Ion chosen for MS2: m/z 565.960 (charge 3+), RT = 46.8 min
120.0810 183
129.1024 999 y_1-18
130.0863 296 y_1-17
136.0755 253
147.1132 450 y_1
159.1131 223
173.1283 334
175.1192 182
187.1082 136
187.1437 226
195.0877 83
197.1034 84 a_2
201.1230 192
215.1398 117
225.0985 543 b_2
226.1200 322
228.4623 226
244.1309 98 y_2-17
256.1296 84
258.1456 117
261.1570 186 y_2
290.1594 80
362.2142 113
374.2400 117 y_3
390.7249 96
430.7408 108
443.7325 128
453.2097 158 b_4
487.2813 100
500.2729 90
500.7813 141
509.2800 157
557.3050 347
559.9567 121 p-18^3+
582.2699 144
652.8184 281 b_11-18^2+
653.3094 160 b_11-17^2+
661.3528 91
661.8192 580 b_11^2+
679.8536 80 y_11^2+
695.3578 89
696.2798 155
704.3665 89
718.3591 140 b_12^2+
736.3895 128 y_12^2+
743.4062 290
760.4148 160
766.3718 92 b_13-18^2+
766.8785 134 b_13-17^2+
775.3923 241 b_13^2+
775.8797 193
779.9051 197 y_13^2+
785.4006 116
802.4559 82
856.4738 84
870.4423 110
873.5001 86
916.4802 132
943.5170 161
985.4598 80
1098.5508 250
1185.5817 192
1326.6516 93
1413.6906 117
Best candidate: HSLDQDLLREDLNK, 99%
Modified residues: none
Formula: C71H118N22O26
Bonds covered: 7 of 13
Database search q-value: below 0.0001
Protein match: Serine/threonine-protein kinase TAO2 (TAOK2, Q9UL54)
Protein positions: 655-668
Neutral mass: 1694.858 Da

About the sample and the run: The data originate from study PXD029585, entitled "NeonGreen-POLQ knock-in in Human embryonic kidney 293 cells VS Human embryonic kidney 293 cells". The sample analysed here came from Homo sapiens. The proteins had been digested by trypsin. The measurements used Orbitrap Exploris 480 as the mass spectrometer and HCD for fragmentation.